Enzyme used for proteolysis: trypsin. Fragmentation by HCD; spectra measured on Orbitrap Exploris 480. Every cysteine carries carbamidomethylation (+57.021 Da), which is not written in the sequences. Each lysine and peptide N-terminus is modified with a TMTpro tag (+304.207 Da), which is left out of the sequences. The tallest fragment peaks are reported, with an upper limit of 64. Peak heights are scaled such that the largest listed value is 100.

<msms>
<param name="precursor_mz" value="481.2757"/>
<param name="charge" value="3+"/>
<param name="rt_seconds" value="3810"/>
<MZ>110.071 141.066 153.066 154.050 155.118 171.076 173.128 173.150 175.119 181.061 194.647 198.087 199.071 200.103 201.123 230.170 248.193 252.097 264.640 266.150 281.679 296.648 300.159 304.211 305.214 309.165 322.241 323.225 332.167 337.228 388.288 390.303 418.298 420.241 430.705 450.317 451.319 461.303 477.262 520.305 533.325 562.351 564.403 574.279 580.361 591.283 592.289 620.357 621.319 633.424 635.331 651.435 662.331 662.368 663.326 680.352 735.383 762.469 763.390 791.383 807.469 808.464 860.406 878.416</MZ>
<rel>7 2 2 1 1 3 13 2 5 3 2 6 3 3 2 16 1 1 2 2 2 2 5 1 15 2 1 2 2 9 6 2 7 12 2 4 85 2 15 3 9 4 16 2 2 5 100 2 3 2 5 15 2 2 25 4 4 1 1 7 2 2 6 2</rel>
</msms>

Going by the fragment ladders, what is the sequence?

Precursor m/z = 481.2757, charge = 3+, neutral mass = 1440.805 Da.

For the y series, read from the C-terminus and start from water plus a proton (19.018):
y1 451.319: +432.301 = K(+304.21)
y2 564.403: +113.084 = L/I
y3 651.435: +87.032 = S
Spacing between the final y ion and MH+: 790.38 = an unresolved gap

For the b series, read from the N-terminus and start from a proton (1.007):
b1 420.241: +419.234 = D with the terminal +304.21
b2 477.262: +57.021 = G
b3 592.289: +115.027 = D
b4 663.326: +71.037 = A
b5 791.383: +128.057 = Q
b6 878.416: +87.033 = S
Subtract the last b ion from the whole peptide (MH+, less water): 545.39 = a mass that would fit K(+304.21) + L/I

The peptide assignment is DGDAQSLK, for which the calculated mass is 1440.807 Da. Caveat: nothing in these steps tells L from I.

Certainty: high, 99%
Assigned peaks:
internal-SL-CO: 173.128
internal-AQ: 200.103
internal-SL: 201.123
tag ion: 305.214
b1: 420.241
y1: 451.319
b2: 477.262
y2: 564.403
b3-H2O: 574.279
b3: 592.289
y3-H2O: 633.424
a4: 635.331
y3: 651.435
b4: 663.326
y4-NH3: 762.469
a5: 763.390
b5: 791.383
b6-H2O: 860.406
b6: 878.416